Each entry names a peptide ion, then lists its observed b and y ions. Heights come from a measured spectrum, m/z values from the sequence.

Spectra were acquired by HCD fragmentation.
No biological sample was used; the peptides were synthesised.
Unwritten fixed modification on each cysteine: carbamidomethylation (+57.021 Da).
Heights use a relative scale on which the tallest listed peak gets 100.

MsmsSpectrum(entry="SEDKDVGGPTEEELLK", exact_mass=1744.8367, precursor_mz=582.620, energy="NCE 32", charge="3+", Mz=[479.758, 861.456, 788.342, 760.409, 217.082, 631.366, 147.113, 260.197, 575.231, 765.388, 958.509, 502.324, 674.299, 1072.552, 373.281, 731.321, 1015.531, 707.875, 332.109, 508.269, 1286.647, 394.675, 460.204, 1171.620, 366.164, 493.725, 829.910, 986.443, 431.232, 443.201, 1373.570], intensity=[100, 81, 72, 65, 47, 44, 41, 30, 27, 23, 23, 21, 21, 18, 17, 17, 10, 8, 7, 6, 5, 4, 4, 4, 3, 3, 3, 3, 2, 2, 1], label=["y8^2", "y7", "b8", "y6", "b2", "y5", "y1", "y2", "b5", "y14^2", "y8", "y4", "b6", "y10", "y3", "b7", "y9", "y13^2", "b3", "y9^2", "y12", "b8^2", "b4", "y11", "b7^2", "b10^2", "y15^2", "b10", "y7^2", "b9^2", "b13"])

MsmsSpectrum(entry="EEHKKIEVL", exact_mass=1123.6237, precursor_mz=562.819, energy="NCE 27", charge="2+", Mz=[497.272, 433.777, 231.170, 498.298, 729.487, 894.468, 447.738, 396.151, 601.392, 132.102, 866.546, 765.425, 259.092, 524.246, 360.213, 652.341, 993.536, 473.297], intensity=[100, 51, 19, 14, 13, 12, 11, 9, 9, 6, 6, 5, 4, 4, 3, 3, 3, 1], label=["b8^2", "y7^2", "y2", "y8^2", "y6", "b7", "b7^2", "b3", "y5", "y1", "y7", "b6", "b2", "b4", "y3", "b5", "b8", "y4"])

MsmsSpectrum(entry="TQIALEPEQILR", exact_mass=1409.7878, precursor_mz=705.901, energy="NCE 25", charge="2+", Mz=[230.114, 755.441, 1068.605, 884.484, 343.198, 997.568, 1181.689, 414.235, 527.319, 656.361, 591.348, 175.119, 288.203, 378.224, 401.287, 529.346, 655.377, 499.287, 658.388], intensity=[100, 81, 51, 45, 39, 37, 37, 30, 13, 13, 5, 3, 3, 2, 2, 2, 2, 1, 1], label=["b2", "y6", "y9", "y7", "b3", "y8", "y10", "b4", "b5", "b6", "y10^2", "y1", "y2", "y6^2", "y3", "y4", "y11^2", "y8^2", "y5"])

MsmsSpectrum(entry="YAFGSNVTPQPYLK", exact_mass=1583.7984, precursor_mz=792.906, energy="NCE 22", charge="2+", Mz=[675.856, 745.424, 846.472, 520.313, 235.108, 739.341, 1203.637, 840.389, 945.540, 382.176, 147.113, 1059.583, 711.375, 1146.615, 260.197, 1065.500, 439.198, 526.230, 640.273, 1350.705, 1438.700, 423.260, 648.372, 573.811, 602.322, 1325.616, 1421.742], intensity=[100, 98, 96, 67, 47, 36, 28, 21, 20, 19, 18, 18, 13, 13, 12, 12, 11, 10, 10, 9, 4, 3, 3, 2, 2, 2, 1], label=["y12^2", "y6", "y7", "y4", "b2", "b7", "y11", "b8", "y8", "b3", "y1", "y9", "y13^2", "y10", "y2", "b10", "b4", "b5", "b6", "y12", "b13", "y3", "y5", "y10^2", "y11^2", "b12", "y13"])

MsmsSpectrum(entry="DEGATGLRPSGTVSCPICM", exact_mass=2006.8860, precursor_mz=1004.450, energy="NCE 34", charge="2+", Mz=[310.089, 520.226, 800.390, 302.098, 1241.612, 1488.675, 1328.644, 245.077, 680.256, 1142.544, 373.135, 423.173, 150.058, 474.183, 531.205, 571.775, 644.289, 793.367, 621.310, 744.841, 984.474, 1364.612, 1534.717], intensity=[100, 44, 23, 12, 11, 11, 9, 7, 6, 6, 5, 4, 3, 3, 3, 3, 3, 3, 2, 2, 2, 2, 1], label=["y2", "y4", "b8", "b3", "b13", "b15", "b14", "b2", "y5", "b12", "b4", "y3", "y1", "b5", "b6", "b12^2", "b7", "b16^2", "b13^2", "b15^2", "b10", "y12", "y14"])

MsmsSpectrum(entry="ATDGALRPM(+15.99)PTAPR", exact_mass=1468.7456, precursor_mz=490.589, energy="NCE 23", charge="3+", Mz=[649.338, 591.824, 527.795, 173.092, 563.313, 471.253, 699.862, 393.202, 541.309, 416.178, 785.397, 288.119, 345.140, 685.363], intensity=[100, 30, 18, 15, 7, 5, 5, 4, 3, 2, 2, 1, 1, 1], label=["y12^2", "y11^2", "y9^2", "b2", "y10^2", "y8^2", "y13^2", "y7^2", "y5", "b5", "y7", "b3", "b4", "b7"])

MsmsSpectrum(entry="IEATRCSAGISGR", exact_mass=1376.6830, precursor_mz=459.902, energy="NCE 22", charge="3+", Mz=[568.285, 632.807, 243.134, 489.278, 532.767, 319.172, 445.213, 409.695, 560.315, 946.441, 314.171, 432.257, 473.724, 482.243], intensity=[100, 52, 19, 10, 8, 5, 3, 2, 2, 2, 1, 1, 1, 1], label=["y11^2", "y12^2", "b2", "y5", "y10^2", "y3", "b8^2", "b7^2", "y6", "b9", "b3", "y4", "b9^2", "y9^2"])

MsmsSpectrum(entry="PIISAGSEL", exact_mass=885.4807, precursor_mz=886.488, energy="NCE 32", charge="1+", Mz=[211.144, 324.228, 411.260, 563.267, 755.393, 482.297, 539.319, 626.351, 676.351, 476.235, 405.198, 261.145, 348.177], intensity=[100, 39, 34, 16, 15, 11, 11, 10, 9, 7, 6, 5, 3], label=["b2", "b3", "b4", "y6", "b8", "b5", "b6", "b7", "y7", "y5", "y4", "y2", "y3"])

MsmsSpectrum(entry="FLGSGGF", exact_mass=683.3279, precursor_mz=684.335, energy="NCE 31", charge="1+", Mz=[261.160, 223.108, 280.129, 166.086, 318.181, 424.183, 367.161, 537.267, 405.213, 519.256, 462.235], intensity=[100, 79, 77, 74, 65, 62, 33, 23, 19, 19, 9], label=["b2", "y2", "y3", "y1", "b3", "y5", "y4", "y6", "b4", "b6", "b5"])

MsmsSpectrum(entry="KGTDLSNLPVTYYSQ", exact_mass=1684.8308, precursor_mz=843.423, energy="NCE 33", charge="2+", Mz=[234.108, 829.441, 147.076, 397.172, 1025.563, 1126.610, 1289.674, 563.809, 716.357, 463.751, 857.404, 515.282, 415.224, 402.198, 602.314, 560.235, 661.283, 1452.737, 513.285, 645.340, 770.388, 926.494, 287.171], intensity=[100, 64, 63, 21, 20, 16, 13, 10, 10, 9, 8, 7, 6, 5, 5, 4, 3, 3, 2, 2, 2, 2, 1], label=["y2", "b8", "y1", "y3", "b10", "b11", "b12", "b11^2", "b7", "b9^2", "y7", "b5", "b8^2", "b4", "b6", "y4", "y5", "b13", "b10^2", "b12^2", "b14^2", "b9", "b3"])

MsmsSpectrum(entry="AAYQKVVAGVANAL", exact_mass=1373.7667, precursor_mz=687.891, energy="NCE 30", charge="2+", Mz=[888.494, 622.343, 1058.599, 203.139, 760.435, 661.367, 831.472, 529.803, 444.751, 434.203, 317.182, 586.825, 143.081, 615.346, 562.298, 306.145, 388.219, 132.102, 1172.642, 941.578], intensity=[100, 97, 84, 59, 58, 57, 53, 40, 35, 29, 23, 23, 20, 20, 19, 18, 17, 16, 10, 8], label=["b9", "b13^2", "b11", "y2", "b7", "b6", "b8", "b11^2", "b9^2", "b4", "y3", "b12^2", "b2", "y7", "b5", "b3", "y4", "y1", "b12", "y10"])

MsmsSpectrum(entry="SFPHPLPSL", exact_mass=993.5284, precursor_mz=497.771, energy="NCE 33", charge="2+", Mz=[316.187, 679.356, 760.435, 132.102, 469.219, 526.324, 219.134, 863.441, 566.272, 663.382, 110.071, 429.271, 340.182, 776.409, 388.708], intensity=[100, 54, 49, 45, 37, 37, 18, 15, 11, 7, 5, 5, 3, 3, 1], label=["y3", "b6", "y7", "y1", "b4", "y5", "y2", "b8", "b5", "y6", "Imm-H", "y4", "b6^2", "b7", "b7^2"])

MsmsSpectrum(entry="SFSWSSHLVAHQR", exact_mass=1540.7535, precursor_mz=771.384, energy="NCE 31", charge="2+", Mz=[1034.549, 511.274, 610.342, 723.426, 654.334, 947.517, 860.485, 610.818, 235.108, 440.236, 322.140, 1220.628, 1307.660, 517.778, 175.119, 932.426, 1031.495, 430.746, 819.342, 303.178, 474.262, 727.868, 1102.532, 1239.591], intensity=[100, 88, 81, 80, 68, 67, 57, 37, 35, 32, 29, 27, 27, 25, 23, 23, 22, 20, 19, 17, 14, 12, 9, 6], label=["y9", "y4", "y5", "y6", "y11^2", "y8", "y7", "y10^2", "b2", "y3", "b3", "y10", "y11", "y9^2", "y1", "b8", "b9", "y7^2", "b7", "y2", "y8^2", "y12^2", "b10", "b11"])